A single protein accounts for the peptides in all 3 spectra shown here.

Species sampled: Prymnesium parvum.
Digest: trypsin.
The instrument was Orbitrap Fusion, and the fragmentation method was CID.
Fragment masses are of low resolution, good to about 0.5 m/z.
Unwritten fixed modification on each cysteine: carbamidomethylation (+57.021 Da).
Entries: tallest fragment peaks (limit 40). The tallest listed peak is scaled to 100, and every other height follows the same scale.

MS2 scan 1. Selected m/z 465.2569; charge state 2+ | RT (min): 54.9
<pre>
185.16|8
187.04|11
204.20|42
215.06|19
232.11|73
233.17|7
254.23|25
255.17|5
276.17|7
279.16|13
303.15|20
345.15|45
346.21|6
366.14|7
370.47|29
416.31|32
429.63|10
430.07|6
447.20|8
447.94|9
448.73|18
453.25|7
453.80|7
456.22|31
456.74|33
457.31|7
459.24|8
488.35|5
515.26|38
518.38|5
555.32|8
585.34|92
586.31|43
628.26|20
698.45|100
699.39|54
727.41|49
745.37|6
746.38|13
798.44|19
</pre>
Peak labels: 276.17 [y2], 488.35 [y4], 585.34 [y5], 698.45 [y6], 429.63 [y7 2+], 232.11 [b2], 345.15 [b3], 555.32 [b5], 215.06 [b2-NH3], 204.20 [a2], 456.22 [prec-H2O 2+], 586.31 [y5 13C], 699.39 [y6 13C]
Putative IDs:
1. ACLPLVEK: firm

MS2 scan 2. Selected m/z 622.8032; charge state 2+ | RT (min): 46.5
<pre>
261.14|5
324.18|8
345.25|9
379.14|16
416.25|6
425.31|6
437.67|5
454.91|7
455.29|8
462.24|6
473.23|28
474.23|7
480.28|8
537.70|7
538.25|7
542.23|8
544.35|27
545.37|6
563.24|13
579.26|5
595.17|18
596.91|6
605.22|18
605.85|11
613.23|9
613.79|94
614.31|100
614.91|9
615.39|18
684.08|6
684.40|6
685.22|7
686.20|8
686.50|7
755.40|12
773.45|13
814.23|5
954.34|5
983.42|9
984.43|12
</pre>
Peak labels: 345.25 [y3], 416.25 [y4], 473.23 [y5], 544.35 [y6], 615.39 [y7], 686.50 [y8], 773.45 [y9], 455.29 [y5-H2O], 324.18 [b3-NH3], 542.23 [b5-NH3], 613.23 [b6-NH3], 684.40 [b7-NH3], 954.34 [b11-NH3], 755.40 [y9-H2O or b8-NH3], 613.79 [prec-H2O 2+], 474.23 [y5 13C], 545.37 [y6 13C]
Putative IDs:
1. QPDMSAAAGAAVR: firm

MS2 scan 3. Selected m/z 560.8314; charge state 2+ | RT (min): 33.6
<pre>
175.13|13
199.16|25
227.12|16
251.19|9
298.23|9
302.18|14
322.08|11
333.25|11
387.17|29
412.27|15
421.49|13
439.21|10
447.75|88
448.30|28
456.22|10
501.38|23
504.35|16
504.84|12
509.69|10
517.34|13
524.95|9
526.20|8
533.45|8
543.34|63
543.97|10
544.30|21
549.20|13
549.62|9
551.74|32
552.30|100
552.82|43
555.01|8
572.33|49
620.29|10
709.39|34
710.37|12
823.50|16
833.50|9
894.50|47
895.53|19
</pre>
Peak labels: 175.13 [y1], 387.17 [y3], 501.38 [y4], 572.33 [y5], 709.39 [y6], 823.50 [y7], 894.50 [y8], 447.75 [y8 2+], 504.35 [y9 2+], 227.12 [b2], 298.23 [b3], 412.27 [b4], 549.20 [b5], 620.29 [b6], 833.50 [b8], 199.16 [a2], 552.30 [prec-H2O 2+], 710.37 [y6 13C], 895.53 [y8 13C]
Putative IDs:
1. LIANHANVLR: firm

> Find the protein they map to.
LOV domain-containing protein (AB1Y20_009768, A0AB34K2J2).